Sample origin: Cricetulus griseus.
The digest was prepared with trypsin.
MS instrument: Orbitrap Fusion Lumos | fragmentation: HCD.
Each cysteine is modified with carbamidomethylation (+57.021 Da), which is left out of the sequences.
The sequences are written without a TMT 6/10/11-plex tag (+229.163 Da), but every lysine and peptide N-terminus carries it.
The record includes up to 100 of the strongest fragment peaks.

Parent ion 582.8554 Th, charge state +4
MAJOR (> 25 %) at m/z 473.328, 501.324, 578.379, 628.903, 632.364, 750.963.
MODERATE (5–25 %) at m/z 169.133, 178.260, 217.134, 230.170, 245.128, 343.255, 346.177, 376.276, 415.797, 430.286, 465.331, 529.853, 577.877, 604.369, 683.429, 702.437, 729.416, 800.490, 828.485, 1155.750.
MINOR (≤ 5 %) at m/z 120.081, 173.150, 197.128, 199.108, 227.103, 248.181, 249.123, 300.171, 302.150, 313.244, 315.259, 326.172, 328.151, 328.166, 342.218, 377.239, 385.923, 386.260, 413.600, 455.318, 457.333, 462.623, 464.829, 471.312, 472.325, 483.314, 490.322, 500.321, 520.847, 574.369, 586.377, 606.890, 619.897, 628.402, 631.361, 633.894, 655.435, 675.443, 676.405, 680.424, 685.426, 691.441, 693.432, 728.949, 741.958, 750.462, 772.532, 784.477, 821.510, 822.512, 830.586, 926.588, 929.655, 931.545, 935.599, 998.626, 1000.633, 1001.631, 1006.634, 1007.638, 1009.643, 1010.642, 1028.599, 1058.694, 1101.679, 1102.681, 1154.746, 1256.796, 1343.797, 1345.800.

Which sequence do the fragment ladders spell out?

The precursor ion at m/z 582.8554 carries charge 4+, so its neutral mass is 2327.392 Da.

Reading from the C-terminal end, the y series starts at water plus a proton (19.018):
y1 376.276: +357.258 = K(+229.16)
y2 473.328: +97.052 = P
y3 830.586: +357.258 = K(+229.16)
y4 929.655: +99.069 = V
y5 1058.694: +129.039 = E
y6 1155.750: +97.056 = P
y7 1256.796: +101.046 = T
From the last y ion up to MH+: 1071.60 = a gap of unknown composition

The b series is read from the N-terminus and starts from a proton (1.007):
b1 343.255: +342.248 = L/I with the terminal +229.16
b2 430.286: +87.031 = S
b3 501.324: +71.038 = A
b4 632.364: +131.040 = M
b5 729.416: +97.052 = P
b6 828.485: +99.069 = V

b 828.485 plus y 1256.796 differs from the neutral mass plus two protons by 244.13 = a gap that could be F + P, or L/I + M

From these steps alone: LSAMPV[244.13]TPEVKPK. Read L as L or I.

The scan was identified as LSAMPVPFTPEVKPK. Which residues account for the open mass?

244.13 = PF (calculated 244.121)
Total: 2327.390 Da calculated, 2327.392 Da from the precursor.

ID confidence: 0.99
Matched peaks: b4 at 632.364 | y6 2+ at 578.379 | b3 at 501.324 | y2 at 473.328 | y9 2+ at 750.963 | y7 2+ at 628.903 | tag ion at 230.170 | int(PF-CO) at 217.134 | b6 at 828.485 | int(PF) at 245.128 | y6 at 1155.750 | y4 2+ at 465.331 | a4 at 604.369 | b2 at 430.286 | y8 2+ at 702.437 | int(PFT) at 346.177 | y10 2+ at 800.490 | b1 at 343.255 | y5 2+ at 529.853 | int(PEVK) at 683.429 | int(PV-CO) at 169.133 | b5 at 729.416 | y1 at 376.276 | y3 2+ at 415.797 | y9-H2O 2+ at 741.958 | y3 at 830.586 | int(PE) at 227.103 | a1 at 315.259 | int(FT) at 249.123 | y4 at 929.655 | y7-H2O 2+ at 619.897 | y2-H2O at 455.318 | imm. F at 120.081 | y8-H2O 2+ at 693.432 | b3-H2O at 483.314 | y7 at 1256.796 | int(TP) at 199.108 | int(PEV) at 326.172 | y6 3+ 13C at 386.260 | int(EVK) at 586.377 | y5 at 1058.694 | int(VK) at 457.333 | int(PFT-H2O) at 328.166 | int(TPE) at 328.151 | int(PV) at 197.128 | y6 3+ at 385.923 | y5-H2O 2+ at 520.847